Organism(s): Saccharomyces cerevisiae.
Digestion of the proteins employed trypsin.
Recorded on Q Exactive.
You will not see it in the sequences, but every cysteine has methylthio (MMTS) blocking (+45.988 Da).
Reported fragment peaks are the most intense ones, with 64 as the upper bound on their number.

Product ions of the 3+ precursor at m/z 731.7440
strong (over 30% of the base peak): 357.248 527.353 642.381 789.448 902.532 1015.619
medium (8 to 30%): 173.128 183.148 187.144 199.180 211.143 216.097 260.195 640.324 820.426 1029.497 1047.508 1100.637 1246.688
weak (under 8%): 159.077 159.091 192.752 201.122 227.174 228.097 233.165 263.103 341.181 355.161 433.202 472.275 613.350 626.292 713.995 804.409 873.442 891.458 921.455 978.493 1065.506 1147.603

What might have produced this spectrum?
1. TGSILANYASSILLFDGLPLK (0.99)

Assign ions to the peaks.
ion	m/z
y3	357.248
y7	789.448
y8	902.532
y9	1015.619
y5	527.353
y6	642.381
internal LP-CO	183.148
internal IL-CO	199.180
b11-H2O	1047.508
internal LP	211.143
b8	820.426
internal SI-CO	173.128
b7-NH3	640.324
y2	260.195
b11	1065.506
b10	978.493
b9-H2O	873.442
internal IL	227.174
internal SI	201.122
b4-H2O	341.181
b3-H2O	228.097
b5	472.275
b9	891.458
b2	159.077
internal FD	263.103

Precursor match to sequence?
Calculated m/z 731.7437 implies an error of +0.4 ppm.